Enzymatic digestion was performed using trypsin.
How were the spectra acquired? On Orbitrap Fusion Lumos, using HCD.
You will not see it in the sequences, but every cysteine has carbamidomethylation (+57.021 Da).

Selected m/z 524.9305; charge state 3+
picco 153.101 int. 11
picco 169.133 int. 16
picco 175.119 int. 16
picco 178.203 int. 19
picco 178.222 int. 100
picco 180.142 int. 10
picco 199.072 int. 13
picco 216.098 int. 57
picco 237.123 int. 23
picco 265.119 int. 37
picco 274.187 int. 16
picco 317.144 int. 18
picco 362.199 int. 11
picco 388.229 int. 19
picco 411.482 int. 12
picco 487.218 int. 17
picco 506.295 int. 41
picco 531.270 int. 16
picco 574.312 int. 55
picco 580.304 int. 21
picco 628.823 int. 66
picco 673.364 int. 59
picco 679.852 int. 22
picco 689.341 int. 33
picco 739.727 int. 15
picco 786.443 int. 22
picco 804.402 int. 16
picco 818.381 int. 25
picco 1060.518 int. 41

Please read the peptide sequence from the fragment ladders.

Since the precursor at m/z 524.9305 has charge 3+, its neutral mass is 1571.770 Da.

y ions in order from the C-terminus, measured from water plus a proton (19.018):
y1 175.119: +156.101 = R
y2 274.187: +99.068 = V
y3 388.229: +114.042 = N
y4 574.312: +186.083 = W
y5 689.341: +115.029 = D
y6 818.381: +129.040 = E
y? 1060.518: +242.137 = tentatively E + L/I, or K + N, order unknown
Beyond the last y ion, up to the whole peptide (MH+): 512.26 = a gap, left open

From a start of one proton (1.007), the b ions read from the N-terminal end:
b2 216.098: +215.091 = tentatively N + T, or Q + S, order unknown
b3 317.144: +101.046 = T

b 317.144 plus y 1060.518 differs from the neutral mass plus two protons by 196.12 = tentatively P + V, order unknown

Result: <215.091>T<196.12><242.137>EDWNVR, incomplete where a mass is shown.

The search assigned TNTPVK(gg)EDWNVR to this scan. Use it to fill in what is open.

215.091 Da is TN, whose residues add up to 215.091.
196.12 Da is PV, whose residues add up to 196.121.
242.137 Da is K(gg), whose residues add up to 242.138.
Peptide mass: 1571.769 Da (calculated).

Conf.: confident, 99%
Annotated peaks:
175.119 y(1)
199.072 b(2)-NH3
216.098 b(2)
274.187 y(2)
317.144 b(3)
388.229 y(3)
487.218 int K(gg)ED
574.312 y(4)
580.304 y(8)^2
628.823 y(9)^2
689.341 y(5)
818.381 y(6)
1060.518 y(7)